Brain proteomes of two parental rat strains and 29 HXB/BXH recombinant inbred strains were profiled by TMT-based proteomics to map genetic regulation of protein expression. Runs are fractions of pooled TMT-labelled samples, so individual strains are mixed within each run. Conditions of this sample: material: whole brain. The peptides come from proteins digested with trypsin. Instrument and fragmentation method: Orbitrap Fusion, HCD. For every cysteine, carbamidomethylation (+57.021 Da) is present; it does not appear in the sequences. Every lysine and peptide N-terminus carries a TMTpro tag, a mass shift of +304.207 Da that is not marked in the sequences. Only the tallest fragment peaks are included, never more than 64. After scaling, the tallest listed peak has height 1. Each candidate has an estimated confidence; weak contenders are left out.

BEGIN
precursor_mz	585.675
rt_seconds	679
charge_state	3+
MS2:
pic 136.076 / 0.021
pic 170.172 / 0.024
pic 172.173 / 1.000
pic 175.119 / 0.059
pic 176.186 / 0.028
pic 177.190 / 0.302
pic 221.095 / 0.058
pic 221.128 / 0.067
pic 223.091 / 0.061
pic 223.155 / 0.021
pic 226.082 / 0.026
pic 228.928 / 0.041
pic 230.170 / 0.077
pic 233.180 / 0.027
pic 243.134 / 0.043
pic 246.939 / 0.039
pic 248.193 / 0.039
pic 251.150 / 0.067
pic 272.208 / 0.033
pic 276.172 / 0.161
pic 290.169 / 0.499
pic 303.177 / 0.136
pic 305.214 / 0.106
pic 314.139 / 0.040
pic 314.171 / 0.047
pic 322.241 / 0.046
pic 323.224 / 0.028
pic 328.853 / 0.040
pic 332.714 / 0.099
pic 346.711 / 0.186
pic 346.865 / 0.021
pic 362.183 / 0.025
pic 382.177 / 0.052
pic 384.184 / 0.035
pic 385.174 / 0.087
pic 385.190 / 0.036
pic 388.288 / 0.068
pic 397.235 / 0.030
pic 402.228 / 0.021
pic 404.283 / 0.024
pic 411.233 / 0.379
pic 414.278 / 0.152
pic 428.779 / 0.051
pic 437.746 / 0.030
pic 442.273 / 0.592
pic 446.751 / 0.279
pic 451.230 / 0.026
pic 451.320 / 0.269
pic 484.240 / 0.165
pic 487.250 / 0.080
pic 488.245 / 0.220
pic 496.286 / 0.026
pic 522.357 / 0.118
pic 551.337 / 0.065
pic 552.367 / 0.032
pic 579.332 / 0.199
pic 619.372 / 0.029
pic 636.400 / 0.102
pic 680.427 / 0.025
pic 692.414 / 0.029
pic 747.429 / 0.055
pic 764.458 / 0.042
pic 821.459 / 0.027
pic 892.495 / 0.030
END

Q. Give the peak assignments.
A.
- 451.32: y1 +K
- 522.36: y2 +A
- 636.40: y3 +N
- 764.46: y4 +Q
- 442.27: b1 +H
- 579.33: b2 +H
- 290.17: b2^2
- 692.41: b3 +L
- 346.71: b3^2
- 821.46: b4 +E
- 411.23: b4^2
- 892.50: b5 +A
- 446.75: b5^2
- 496.29: b6^2 +V
- 619.37: y3-NH3
- 747.43: y4-NH3
- 402.23: b4-H2O^2
- 437.75: b5-H2O^2
- 414.28: a1
- 551.34: a2
- 223.16: internal HL-CO
- 243.13: internal LE
- 251.15: internal HL
- 314.17: internal LEA
- 451.23: internal HLEA
- 305.21: intact tag

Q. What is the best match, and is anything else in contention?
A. HHLEAVQNAK
Confidence: secure, 99%

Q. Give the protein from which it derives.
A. Bridging integrator 2 (Bin2, Q68FR2), residues 154 to 163 (shared; other genes: 1).